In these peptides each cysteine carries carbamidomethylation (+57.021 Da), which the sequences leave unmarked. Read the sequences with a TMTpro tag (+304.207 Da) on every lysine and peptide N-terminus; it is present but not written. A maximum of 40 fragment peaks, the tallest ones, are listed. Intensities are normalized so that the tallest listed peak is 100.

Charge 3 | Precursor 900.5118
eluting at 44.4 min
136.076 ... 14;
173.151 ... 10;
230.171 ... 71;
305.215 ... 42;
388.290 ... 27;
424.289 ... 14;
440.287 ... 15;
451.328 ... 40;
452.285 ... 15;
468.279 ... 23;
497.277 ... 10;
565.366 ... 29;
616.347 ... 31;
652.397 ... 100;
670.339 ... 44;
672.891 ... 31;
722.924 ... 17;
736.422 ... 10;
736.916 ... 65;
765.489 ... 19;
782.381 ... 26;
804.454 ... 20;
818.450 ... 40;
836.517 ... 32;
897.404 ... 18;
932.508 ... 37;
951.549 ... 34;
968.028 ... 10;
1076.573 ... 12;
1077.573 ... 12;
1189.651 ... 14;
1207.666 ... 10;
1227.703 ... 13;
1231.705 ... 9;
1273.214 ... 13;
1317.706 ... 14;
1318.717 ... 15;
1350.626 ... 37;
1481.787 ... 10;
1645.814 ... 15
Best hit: YSDKELQYIDAISNK (99%)
Modified residues: only the fixed ones
Calculated monoisotopic mass: 2698.4999 Da
Intensity explained: 62%
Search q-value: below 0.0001
Protein match: BAR/IMD domain-containing adapter protein 2 (Baiap2, Q8BKX1)
Observed mass: 2698.514 Da
Residues whose order the peaks leave open: S2-D3, K4-E5
Annotation:
136.076 → imm(Y)
305.215 → intact tag
440.287 → a1
451.328 → y1
468.279 → b1
565.366 → y2
616.347 → b5++
652.397 → y3
670.339 → b3
672.891 → b6++
736.916 → b7++
765.489 → y4
818.450 → b8++
836.517 → y5
932.508 → b10++
951.549 → y6
968.028 → b11++
1227.703 → y8
1231.705 → b5

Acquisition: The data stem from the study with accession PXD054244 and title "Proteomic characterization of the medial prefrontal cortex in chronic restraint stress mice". Species sampled: Mus musculus. Sample conditions: material: medial prefrontal cortex. The enzyme used for digestion was trypsin. These spectra were measured on Orbitrap Fusion Lumos.